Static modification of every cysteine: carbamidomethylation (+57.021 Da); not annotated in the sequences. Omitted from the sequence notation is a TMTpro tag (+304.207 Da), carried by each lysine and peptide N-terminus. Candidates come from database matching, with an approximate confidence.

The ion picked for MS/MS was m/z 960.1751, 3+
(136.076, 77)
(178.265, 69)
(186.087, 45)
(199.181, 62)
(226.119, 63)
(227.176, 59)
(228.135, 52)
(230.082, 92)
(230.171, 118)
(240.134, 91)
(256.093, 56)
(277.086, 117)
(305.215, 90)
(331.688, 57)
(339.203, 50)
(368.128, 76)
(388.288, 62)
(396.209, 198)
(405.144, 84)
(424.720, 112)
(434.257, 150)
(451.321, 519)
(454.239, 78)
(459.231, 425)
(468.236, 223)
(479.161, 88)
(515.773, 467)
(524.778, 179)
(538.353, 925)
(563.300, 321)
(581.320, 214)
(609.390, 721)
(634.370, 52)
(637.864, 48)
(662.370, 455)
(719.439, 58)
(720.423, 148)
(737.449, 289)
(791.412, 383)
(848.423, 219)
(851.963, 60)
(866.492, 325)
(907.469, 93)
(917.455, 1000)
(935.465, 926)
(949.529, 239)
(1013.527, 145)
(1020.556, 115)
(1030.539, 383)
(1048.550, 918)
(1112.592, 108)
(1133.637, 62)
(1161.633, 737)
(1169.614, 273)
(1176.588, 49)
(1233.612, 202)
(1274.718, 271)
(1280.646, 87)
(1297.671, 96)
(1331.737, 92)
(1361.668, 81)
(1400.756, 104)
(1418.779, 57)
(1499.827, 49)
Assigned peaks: 451.32 is y1+ | 538.35 is y2+ | 609.39 is y3+ | 737.45 is y4+ | 866.49 is y5+ | 1013.53 is y6+ | 1176.59 is y7+ | 1233.61 is y8+ | 1361.67 is y9+ | 434.26 is b1+ | 563.30 is b2+ | 662.37 is b3+ | 791.41 is b4+ | 935.47 is b6+ | 1048.55 is b7+ | 1161.63 is b8+ | 1274.72 is b9+ | 1331.74 is b10+ | 1418.78 is b11+ | 719.44 is y4-H2O+ | 720.42 is y4-NH3+ | 949.53 is y6-CH4SO+ | 1112.59 is y7-CH4SO+ | 1169.61 is y8-CH4SO+ | 1297.67 is y9-CH4SO+ | 907.47 is y14-NH3++ | 917.46 is b6-H2O+ | 1030.54 is b7-H2O+ | 1400.76 is b11-H2O+ | 1499.83 is b12-H2O+ | 634.37 is a3+ | 1020.56 is a7+ | 1133.64 is a8+ | 186.09 is internal QG | 199.18 is internal LL-CO | 227.18 is internal LL | 228.14 is internal VQ | 277.09 is internal M(+15.99)E | 368.13 is internal GYM(+15.99) | 405.14 is internal M(+15.99)EQ | 136.08 is imm Y | 305.22 is cleaved tag
Best hit: EEVEGSLLLGSVQGYM(+15.99)EQASK 0.99
Mods: oxidation on M16 | Formula: C112[13C]14H206N26[15N]4O43S | Calculated mass: 2877.4927 Da | Share of listed intensity explained: 78% | Bond coverage: 19 of 20 | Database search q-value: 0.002 | Termini: one end was not made by the enzyme

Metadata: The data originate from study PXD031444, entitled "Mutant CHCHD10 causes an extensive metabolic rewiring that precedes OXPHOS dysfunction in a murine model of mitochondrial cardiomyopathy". Organism(s): Mus musculus. The sample: material: heart. For digestion, trypsin was used. Mass spectrometer: Orbitrap Fusion Lumos. Fragmentation method: HCD.